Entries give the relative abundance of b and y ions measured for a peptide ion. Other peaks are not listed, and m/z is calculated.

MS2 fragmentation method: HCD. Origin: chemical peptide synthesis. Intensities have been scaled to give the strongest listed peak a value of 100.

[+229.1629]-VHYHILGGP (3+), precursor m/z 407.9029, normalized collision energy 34
116.07 81 y1
173.09 29 y2
230.11 2 y3
233.65 1 b2^2
315.18 2 b3^2
329.24 8 b1
383.71 100 b4^2
440.26 14 b5^2
466.30 32 b2
496.80 2 b6^2
525.31 4 b7^2
553.82 1 b8^2
629.36 48 b3
766.42 10 b4

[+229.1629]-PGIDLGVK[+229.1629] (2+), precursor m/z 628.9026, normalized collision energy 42
327.22 2 b1
376.28 69 y1
384.24 47 b2
475.34 16 y2
497.33 26 b3
532.37 51 y3
612.36 100 b4
645.45 73 y4
725.44 17 b5
760.48 24 y5
782.46 28 b6
873.56 6 y6
881.53 9 b7
930.58 7 y7

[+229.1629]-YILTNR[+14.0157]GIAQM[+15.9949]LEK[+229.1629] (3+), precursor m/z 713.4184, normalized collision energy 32
376.28 100 y1
383.22 10 y4^2
393.23 91 b1
447.25 9 y5^2
482.77 15 y6^2
502.81 32 b6^2
505.32 70 y2
506.32 65 b2
531.32 12 b7^2
587.86 24 b8^2
618.40 79 y3
619.40 61 b3
623.38 17 b9^2
687.41 70 b10^2
709.90 12 y10^2
720.45 43 b4
760.43 40 y11^2
760.93 48 b11^2
765.44 27 y4
816.97 36 y12^2
817.47 38 b12^2
834.49 16 b5
873.51 56 y13^2
881.99 43 b13^2
893.50 23 y5
964.53 27 y6
1134.64 16 y8

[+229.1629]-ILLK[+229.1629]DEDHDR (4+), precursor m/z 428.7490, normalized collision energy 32
175.12 50 y1
214.11 45 y3^2
271.62 28 y4^2
290.15 34 y2
336.14 9 y5^2
343.25 38 b1
427.20 39 y3
456.34 65 b2
463.84 39 b4^2
513.29 11 b9^3
521.36 100 b5^2
542.23 19 y4
569.42 8 b3
572.28 22 y7^2
585.88 17 b6^2
628.83 14 y8^2
643.39 37 b7^2
671.27 10 y5
685.37 5 y9^2
786.30 14 y6

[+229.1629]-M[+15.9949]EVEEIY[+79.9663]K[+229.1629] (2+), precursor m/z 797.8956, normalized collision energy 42
376.28 100 y1
377.21 20 b1
506.25 23 b2
605.32 7 b3
619.31 70 y2
732.39 39 y3
734.36 7 b4
861.43 6 y4
863.40 6 b5
990.47 12 y5
1089.54 13 y6
1218.59 6 y7

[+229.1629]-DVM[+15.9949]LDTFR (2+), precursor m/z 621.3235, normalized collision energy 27
175.12 24 y1
322.19 3 y2
345.20 18 b1
423.24 100 y3
444.27 8 b2
538.26 3 y4
591.30 8 b3
704.39 3 b4
819.41 42 b5
897.45 5 y7
920.46 8 b6
1067.53 5 b7

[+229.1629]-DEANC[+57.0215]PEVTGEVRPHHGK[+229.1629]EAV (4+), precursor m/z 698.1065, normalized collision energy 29
345.20 2 b1
435.26 7 y6^2
474.24 4 b2
545.28 11 b3
549.30 9 y13^3
582.33 8 y14^3
630.36 2 y9^2
657.69 38 y16^3
659.32 38 b4
679.90 10 y10^2
711.04 9 y17^3
744.42 6 y11^2
772.93 51 y12^2
819.35 44 b5
823.45 100 y13^2
872.99 40 y14^2
937.51 13 y15^2
960.96 7 b15^2
986.03 49 y16^2
1045.45 13 b7
1144.51 2 b8

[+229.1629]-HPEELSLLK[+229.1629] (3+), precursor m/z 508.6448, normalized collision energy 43
184.12 2 b1^2
232.64 2 b2^2
297.17 30 b3^2
361.69 35 b4^2
367.23 100 b1
376.28 56 y1
418.23 3 b5^2
461.75 1 b6^2
464.28 2 b2
489.36 50 y2
593.32 12 b3
602.44 11 y3
689.48 14 y4
722.37 15 b4
802.56 2 y5
835.45 2 b5
922.48 2 b6

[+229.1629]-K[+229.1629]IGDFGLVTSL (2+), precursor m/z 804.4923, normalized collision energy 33
132.10 2 y1
219.13 10 y2
320.18 6 y3
419.25 1 y4
510.32 5 b5^2
538.83 26 b6^2
587.43 5 b1
595.37 98 b7^2
644.91 100 b8^2
695.43 48 b9^2
700.51 2 b2
738.94 15 b10^2
872.56 6 b4
1019.63 2 b5
1076.65 3 b6
1189.73 8 b7
1288.80 6 b8

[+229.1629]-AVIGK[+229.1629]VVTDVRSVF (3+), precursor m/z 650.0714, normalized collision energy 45
166.09 9 y1
265.15 2 y2
301.21 47 b1
400.28 42 b2
464.32 27 b5^2
508.29 6 y4
513.36 18 b3
513.86 23 b6^2
563.39 12 b7^2
570.38 8 b4
607.36 100 y5
613.92 5 b8^2
671.43 48 b9^2
718.43 3 y11^2
720.96 4 b10^2
722.38 1 y6
774.97 2 y12^2
823.43 2 y7
824.50 2 y13^2
922.50 4 y8
1021.57 3 y9
1435.85 1 y11

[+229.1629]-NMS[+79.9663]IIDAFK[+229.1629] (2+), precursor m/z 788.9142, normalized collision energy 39
344.21 89 b1
376.28 79 y1
475.25 36 b2
523.34 30 y2
594.38 100 y3
709.41 38 y4
822.49 23 y5
935.58 10 y6

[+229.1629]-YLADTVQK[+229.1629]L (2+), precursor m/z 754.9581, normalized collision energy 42
393.23 100 b1
489.36 38 y2
506.32 46 b2
577.35 23 b3
617.42 34 y3
689.41 8 b8^2
692.38 89 b4
716.49 14 y4
793.43 42 b5
817.53 25 y5
892.50 22 b6
932.56 14 y6
1003.60 19 y7
1020.56 11 b7
1116.68 14 y8

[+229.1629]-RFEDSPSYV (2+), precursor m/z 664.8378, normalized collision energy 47
118.09 8 y1
281.15 14 y2
386.27 20 b1
389.21 100 b4^2
432.72 16 b5^2
481.25 10 b6^2
524.77 3 b7^2
533.34 5 b2
662.38 17 b3
777.41 69 b4
864.44 8 b5